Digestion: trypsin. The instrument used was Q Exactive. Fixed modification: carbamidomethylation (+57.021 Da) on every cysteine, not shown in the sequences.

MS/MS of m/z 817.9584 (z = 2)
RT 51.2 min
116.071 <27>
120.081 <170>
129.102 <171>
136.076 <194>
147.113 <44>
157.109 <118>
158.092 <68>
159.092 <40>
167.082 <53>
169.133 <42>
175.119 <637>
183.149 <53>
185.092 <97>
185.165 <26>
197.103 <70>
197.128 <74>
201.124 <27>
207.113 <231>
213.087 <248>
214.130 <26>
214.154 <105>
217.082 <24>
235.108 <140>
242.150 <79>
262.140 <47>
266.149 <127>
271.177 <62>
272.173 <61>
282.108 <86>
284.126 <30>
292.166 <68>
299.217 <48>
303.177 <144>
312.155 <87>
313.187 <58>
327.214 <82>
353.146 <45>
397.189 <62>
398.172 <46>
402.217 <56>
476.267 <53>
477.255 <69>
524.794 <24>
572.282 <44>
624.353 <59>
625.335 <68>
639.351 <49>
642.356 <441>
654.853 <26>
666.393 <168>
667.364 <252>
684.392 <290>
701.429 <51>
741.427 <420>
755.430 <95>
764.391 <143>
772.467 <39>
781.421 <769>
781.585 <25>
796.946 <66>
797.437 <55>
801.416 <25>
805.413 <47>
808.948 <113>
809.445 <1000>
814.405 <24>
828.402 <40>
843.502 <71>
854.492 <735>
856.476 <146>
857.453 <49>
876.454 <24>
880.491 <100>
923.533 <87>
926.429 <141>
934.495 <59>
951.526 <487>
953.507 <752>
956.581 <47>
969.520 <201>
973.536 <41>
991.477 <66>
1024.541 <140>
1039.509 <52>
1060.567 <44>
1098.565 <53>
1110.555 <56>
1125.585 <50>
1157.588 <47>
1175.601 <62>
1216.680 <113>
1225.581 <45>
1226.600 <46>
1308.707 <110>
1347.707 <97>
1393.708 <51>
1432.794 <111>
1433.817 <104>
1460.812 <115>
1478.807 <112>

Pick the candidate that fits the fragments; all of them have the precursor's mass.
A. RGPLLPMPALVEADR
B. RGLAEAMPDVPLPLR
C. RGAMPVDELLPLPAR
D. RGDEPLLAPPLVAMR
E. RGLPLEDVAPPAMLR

E, RGLPLEDVAPPAMLR. Match counts for b and y ions: 5 for A, 8 for B, 4 for C, 7 for D and 19 for E.

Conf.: 0.99
Fragment annotation:
809.445 → precursor-17^2
781.421 → b7
854.492 → y8
175.119 → y1
951.526 → b9
684.392 → y6
667.364 → y6-17
969.520 → y9
666.393 → b6
764.391 → b7-17
266.149 → int APP
157.109 → y1-18
1216.680 → b12
808.948 → precursor-18^2
1478.807 → y14
1308.707 → y12
880.491 → b8
1347.707 → b13
755.430 → y7
923.533 → a9
327.214 → b3
197.103 → b2-17
158.092 → y1-17
397.189 → int PPAM
271.177 → y2-17
934.495 → b9-17
402.217 → y3-17
476.267 → b9^2
1098.565 → y10
299.217 → a3
654.853 → y12^2
214.130 → b2
524.794 → b10^2
Looks chimeric with: SFYKLGDDIADTTAPDVPIEQR, charge 3, m/z 817.74; its peaks: b2 235.108, y2 303.177, b3 398.172, b5 639.351, y5 642.356, y6 741.427, b8 926.429, y8 953.507, y9 1024.541, b9 1039.509, b10 1110.555, y10 1125.585, b11 1225.581